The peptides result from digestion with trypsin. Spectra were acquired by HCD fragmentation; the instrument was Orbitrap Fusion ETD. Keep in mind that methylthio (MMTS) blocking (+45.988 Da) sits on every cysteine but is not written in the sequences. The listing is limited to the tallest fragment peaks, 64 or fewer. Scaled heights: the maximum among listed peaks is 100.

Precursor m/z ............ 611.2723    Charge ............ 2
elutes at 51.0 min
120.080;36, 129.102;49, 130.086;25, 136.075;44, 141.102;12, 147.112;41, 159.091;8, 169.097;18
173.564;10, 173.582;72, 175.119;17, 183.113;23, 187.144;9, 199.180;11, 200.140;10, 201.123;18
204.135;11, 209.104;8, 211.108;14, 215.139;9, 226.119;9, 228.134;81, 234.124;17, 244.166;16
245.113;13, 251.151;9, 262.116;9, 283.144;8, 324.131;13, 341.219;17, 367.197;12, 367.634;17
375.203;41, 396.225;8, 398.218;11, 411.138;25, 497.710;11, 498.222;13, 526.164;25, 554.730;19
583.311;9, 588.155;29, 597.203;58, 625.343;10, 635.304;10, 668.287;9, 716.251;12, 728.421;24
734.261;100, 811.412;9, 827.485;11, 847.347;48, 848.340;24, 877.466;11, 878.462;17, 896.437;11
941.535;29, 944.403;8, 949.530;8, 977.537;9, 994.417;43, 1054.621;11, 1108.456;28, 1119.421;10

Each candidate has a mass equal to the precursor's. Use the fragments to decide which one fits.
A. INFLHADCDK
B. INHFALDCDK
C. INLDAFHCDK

Answer: A

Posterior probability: 0.99
Fragment ions: y6 (734.261); b2 (228.134); y5 (597.203); y1-H2O (129.102); y7 (847.347); y8 (994.417); y1 (147.112); b3 (375.203); imm F (120.080); y9 (1108.456); y3 (411.138); y4 (526.164); y1-NH3 (130.086); y9(2+) (554.730); y6(2+) (367.634); b2-NH3 (211.108); internal HAD (324.131); y2-NH3 (245.113); y6-H2O (716.251); internal FLH (398.218); y8(2+) (497.710); b5 (625.343); a2 (200.140); internal LH (251.151); b7 (811.412); internal HA (209.104)